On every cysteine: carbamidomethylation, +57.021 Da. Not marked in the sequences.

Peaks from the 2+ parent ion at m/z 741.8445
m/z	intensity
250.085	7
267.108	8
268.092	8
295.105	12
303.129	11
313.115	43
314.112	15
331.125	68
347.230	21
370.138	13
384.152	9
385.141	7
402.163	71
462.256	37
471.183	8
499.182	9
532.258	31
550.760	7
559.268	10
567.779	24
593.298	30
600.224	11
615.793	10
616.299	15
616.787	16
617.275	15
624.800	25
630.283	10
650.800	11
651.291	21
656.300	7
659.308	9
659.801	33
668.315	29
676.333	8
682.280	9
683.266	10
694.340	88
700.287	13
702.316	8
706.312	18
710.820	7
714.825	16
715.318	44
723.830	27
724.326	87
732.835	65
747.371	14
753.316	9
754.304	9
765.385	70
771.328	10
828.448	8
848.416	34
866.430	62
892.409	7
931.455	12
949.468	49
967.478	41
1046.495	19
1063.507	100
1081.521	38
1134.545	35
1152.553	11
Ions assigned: 347.23 = y3; 462.26 = y4; 593.30 = y5; 694.34 = y6; 765.39 = y7; 866.43 = y8; 967.48 = y9; 1081.52 = y10; 1152.55 = y11; 331.13 = b3; 402.16 = b4; 676.33 = y6-H2O; 747.37 = y7-H2O; 848.42 = y8-H2O; 949.47 = y9-H2O; 1063.51 = y10-H2O; 532.26 = y10-H2O²⁺; 1134.55 = y11-H2O; 567.78 = y11-H2O²⁺; 624.80 = y12-H2O²⁺; 668.32 = y13-H2O²⁺; 313.12 = b3-H2O; 384.15 = b4-H2O; 499.18 = b5-NH3; 600.22 = b6-NH3; 700.29 = b7-H2O; 771.33 = b8-H2O; 303.13 = a3; 732.84 = p-H2O²⁺
Proposed peptide: (+42.01)-SSNANTTATMDSIK
ID confidence: confident
Elemental formula: C58H99N17O26S | Theoretical neutral mass: 1481.6668 Da | Error: +5.2 ppm | Intensity explained: 66% | Bond coverage: 9 of 13 | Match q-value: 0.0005 | Measured neutral mass: 1481.674 Da | Order taken from the database: S1-N3, S12-K14

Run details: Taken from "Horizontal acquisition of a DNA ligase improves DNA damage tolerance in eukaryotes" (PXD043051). Sample organism: Adineta vaga. Recorded for this sample: material: whole animal soluble protein extract. The protease here was trypsin. Measurements were performed with timsTOF Pro as the instrument.